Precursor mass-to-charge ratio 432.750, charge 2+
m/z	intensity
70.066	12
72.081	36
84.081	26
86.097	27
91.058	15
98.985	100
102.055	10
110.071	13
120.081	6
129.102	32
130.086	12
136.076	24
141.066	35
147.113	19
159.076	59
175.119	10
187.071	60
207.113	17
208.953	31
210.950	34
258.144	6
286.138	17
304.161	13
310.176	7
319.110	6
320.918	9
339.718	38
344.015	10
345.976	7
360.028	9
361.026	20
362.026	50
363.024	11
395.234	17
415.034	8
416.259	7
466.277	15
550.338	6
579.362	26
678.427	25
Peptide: GEVLRYK (firm)
Molecular formula: C39H65N11O11
Theoretical neutral mass: 863.4865 Da
Matched intensity: 52%
Protein match: E3 ubiquitin-protein ligase BRE1A (Rnf20, Q5DTM8)
Position in protein: 492-498
Ions assigned:
187.07	b2
159.08	a2
339.72	y5(2+)
72.08	V immonium
129.10	y1-18
86.10	L/I immonium
84.08	K-17 immonium
579.36	y4
678.43	y5
136.08	Y immonium
147.11	y1
286.14	b3
395.23	y6-18(2+)
466.28	y3
130.09	y1-17
102.06	E immonium
310.18	y2
258.14	a3

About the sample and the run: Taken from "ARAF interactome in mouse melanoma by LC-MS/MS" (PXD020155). Source organism: Mus musculus. Sample conditions: strain: NRAS-mutated mouse melanoma cells; material: cultured melanoma cells; medium: HAM F-12 with 10% fetal bovine serum; extract: anti-ARAF immunoprecipitation, on-bead tryptic digest. Cleavage enzyme: trypsin. Instrument: Q Exactive HF-X; fragmentation: HCD.